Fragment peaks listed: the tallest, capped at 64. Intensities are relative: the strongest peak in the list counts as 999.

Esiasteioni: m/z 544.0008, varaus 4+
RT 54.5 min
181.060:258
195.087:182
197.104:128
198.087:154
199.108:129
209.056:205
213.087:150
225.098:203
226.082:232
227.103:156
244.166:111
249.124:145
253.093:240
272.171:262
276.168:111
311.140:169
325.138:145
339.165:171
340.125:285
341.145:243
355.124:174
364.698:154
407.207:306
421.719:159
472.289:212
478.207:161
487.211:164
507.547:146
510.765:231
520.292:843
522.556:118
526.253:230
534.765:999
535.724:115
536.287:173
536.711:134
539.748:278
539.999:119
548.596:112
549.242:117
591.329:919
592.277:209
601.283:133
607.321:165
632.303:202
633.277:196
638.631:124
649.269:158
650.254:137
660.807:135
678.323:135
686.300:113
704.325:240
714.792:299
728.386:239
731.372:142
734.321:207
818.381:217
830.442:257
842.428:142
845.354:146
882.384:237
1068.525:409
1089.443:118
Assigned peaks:
y2 +TR	276.168
y3 +M	407.207
y4 +L	520.292
y5 +A	591.329
y6 +H	728.386
y6^2	364.698
y7 +N	842.428
y7^2	421.719
y9 +PE	1068.525
y9^2	534.765
y10^2 +D	592.277
y11^2 +H	660.807
y12^2 +S	704.325
y14^3 +HV	548.596
y16^3 +TG	601.283
b17^3	633.277
y9-17^2	526.253
b2-18	225.098
b2-17	226.082
b3-17	355.124
b6-18	649.269
b6-17	650.254
b6-18^2	325.138
b9-17^2	487.211
b13-17^2	714.792
parent-17^4	539.748
internal GH	195.087
internal PE-28	199.108
internal DP	213.087
internal PE	227.103
internal HD	253.093
internal SHD	340.125
internal PEN	341.145
internal PENH	478.207
internal PENHA	549.242
parent-17^4 13C	539.999
Best hit: QNETGHVSHDPENHALMTR
Match confidence: 0.99
Calculated mass: 2171.9767 Da; Error: -1.2 ppm; Share of listed intensity explained: 66%; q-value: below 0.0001; Measured neutral mass: 2171.974 Da; Stretches of unproven order: Q1-E3, T4-G5, H6-V7, P11-E12, T18-R19

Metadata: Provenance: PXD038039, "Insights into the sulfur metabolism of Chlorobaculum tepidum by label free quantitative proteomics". The sample was taken from Chlorobaculum tepidum TLS. The protease here was trypsin. Note that fragmentation was by HCD.